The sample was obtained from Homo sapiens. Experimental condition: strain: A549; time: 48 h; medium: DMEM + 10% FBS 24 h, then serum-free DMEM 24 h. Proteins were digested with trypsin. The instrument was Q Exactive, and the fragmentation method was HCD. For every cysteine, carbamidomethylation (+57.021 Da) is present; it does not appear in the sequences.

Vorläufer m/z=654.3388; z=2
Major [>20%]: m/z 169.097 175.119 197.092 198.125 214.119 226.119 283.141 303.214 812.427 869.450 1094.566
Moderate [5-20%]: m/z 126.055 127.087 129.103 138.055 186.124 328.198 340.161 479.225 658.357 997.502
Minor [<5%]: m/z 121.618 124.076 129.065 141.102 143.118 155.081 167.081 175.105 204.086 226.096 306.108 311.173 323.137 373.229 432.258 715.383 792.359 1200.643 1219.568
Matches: {"VNPQGPGPEEKR": "99%"}
Mods: none
Formula: C55H90N18O19
Calculated monoisotopic mass: 1306.6630 Da
Mass error: +0.1 ppm
Matched intensity: 82%
Source protein: Glypican-1 (GPC1, P35052)
Protein's organism: Homo sapiens
Interpreted peaks: 127.09 = int. GP-CO; 155.08 = int. GP; 175.12 = y1; 186.12 = a2; 197.09 = b2-NH3; 198.13 = int. PQ-CO; 214.12 = b2; 226.12 = int. PQ; 283.14 = int. PQG; 303.21 = y2; 311.17 = b3; 340.16 = int. NPQ; 432.26 = y3; 479.23 = b5-NH3; 658.36 = y5; 715.38 = y6; 812.43 = y7; 869.45 = y8; 997.50 = y9; 1094.57 = y10